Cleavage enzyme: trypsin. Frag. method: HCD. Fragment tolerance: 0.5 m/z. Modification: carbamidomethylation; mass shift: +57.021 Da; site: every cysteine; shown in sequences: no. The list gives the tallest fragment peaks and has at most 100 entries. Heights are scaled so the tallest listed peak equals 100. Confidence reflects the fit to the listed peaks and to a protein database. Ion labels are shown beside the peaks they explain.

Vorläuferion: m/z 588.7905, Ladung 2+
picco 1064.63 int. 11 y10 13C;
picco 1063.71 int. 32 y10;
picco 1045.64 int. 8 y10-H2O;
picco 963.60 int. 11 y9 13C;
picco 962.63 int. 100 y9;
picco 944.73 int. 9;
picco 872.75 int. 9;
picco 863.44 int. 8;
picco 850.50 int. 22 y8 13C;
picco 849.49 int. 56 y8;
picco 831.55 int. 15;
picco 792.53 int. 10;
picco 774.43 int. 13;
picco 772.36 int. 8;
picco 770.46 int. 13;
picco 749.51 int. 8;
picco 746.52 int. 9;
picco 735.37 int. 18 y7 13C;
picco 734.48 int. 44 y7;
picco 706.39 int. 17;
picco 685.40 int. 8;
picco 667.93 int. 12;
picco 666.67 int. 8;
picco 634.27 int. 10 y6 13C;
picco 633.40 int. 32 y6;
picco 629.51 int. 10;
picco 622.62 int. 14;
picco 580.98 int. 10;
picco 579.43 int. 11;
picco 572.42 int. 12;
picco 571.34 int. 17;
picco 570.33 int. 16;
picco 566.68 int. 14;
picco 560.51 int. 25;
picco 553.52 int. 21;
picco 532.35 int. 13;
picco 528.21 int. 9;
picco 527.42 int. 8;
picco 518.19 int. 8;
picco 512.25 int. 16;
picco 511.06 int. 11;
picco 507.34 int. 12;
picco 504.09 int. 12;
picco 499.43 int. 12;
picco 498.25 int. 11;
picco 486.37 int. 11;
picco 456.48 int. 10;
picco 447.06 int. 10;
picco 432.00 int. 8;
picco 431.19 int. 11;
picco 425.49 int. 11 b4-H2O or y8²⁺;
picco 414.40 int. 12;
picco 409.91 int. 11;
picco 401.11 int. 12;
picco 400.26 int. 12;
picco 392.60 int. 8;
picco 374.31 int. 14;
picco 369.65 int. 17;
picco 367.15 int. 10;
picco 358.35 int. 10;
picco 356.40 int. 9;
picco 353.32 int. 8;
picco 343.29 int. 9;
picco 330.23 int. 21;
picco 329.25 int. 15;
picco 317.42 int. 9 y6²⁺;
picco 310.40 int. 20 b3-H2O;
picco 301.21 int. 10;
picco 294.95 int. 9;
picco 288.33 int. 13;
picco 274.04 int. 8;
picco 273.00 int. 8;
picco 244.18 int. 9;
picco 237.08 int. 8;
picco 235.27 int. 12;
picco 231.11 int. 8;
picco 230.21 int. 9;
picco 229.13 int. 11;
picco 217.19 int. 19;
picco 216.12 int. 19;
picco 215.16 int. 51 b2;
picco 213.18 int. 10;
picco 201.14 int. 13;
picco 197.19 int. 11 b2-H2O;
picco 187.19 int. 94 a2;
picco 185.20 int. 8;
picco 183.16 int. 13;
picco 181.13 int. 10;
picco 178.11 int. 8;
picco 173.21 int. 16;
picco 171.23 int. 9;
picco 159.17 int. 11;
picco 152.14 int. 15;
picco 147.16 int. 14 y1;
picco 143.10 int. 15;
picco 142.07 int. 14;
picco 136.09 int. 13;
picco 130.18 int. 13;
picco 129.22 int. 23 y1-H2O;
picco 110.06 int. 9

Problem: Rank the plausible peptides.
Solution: LTLDTGENGEK
Assignment confidence: 99%
Other contenders: none close